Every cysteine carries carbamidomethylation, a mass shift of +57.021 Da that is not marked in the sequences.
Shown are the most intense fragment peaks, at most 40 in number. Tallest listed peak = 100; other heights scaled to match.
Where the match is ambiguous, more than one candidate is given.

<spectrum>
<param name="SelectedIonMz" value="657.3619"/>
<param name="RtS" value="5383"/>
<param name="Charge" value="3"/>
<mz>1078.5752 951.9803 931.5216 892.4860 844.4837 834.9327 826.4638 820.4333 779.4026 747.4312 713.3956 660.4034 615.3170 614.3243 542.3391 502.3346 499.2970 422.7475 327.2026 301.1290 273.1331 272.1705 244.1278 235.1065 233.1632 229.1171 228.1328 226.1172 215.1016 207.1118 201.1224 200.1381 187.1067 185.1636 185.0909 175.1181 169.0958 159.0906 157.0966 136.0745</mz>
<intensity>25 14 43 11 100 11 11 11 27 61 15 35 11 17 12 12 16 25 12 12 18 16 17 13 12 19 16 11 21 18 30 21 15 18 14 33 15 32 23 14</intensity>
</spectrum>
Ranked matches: {"IDKFFQIFSPSGTITIR": "almost certain, 99%"}
Mods: none; Elemental formula: C93H144N22O25; Error: -1.7 ppm; Explained intensity: 60%; Bond coverage: 9 of 16; Neutral mass: 1969.064 Da; Order taken from the database: I1-D2, K3-Q6, G12-T13, I14-I16
Ion assignments: 844.4837 -> y8; 747.4312 -> y7; 931.5216 -> y9; 660.4034 -> y6; 175.1181 -> y1; 201.1224 -> a2; 779.4026 -> b6; 422.7475 -> y8++; 1078.5752 -> y10; 157.0966 -> internal SP-CO; 229.1171 -> b2; 207.1118 -> internal FS-CO; 244.1278 -> b4-NH3++; 185.0909 -> internal SP; 235.1065 -> internal FS; 502.3346 -> y4; 892.4860 -> b7; 826.4638 -> y8-H2O

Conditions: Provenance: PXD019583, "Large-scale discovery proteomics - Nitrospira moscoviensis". The analysed material came from Nitrospira moscoviensis. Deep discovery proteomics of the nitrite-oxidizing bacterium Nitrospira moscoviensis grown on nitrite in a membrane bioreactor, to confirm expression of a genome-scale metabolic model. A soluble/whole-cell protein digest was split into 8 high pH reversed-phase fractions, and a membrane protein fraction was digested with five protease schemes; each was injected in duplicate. Sample conditions: run type: fraction series; strain: M-1; genome: NZ_CP011801.1; material: cells; medium: NOB mineral salts medium with nitrite; setting: membrane bioreactor, steady state; extract: soluble protein fraction, high pH reversed-phase fractionated; fraction: high pH fraction 8. Cleaved with trypsin. MS used: Q Exactive.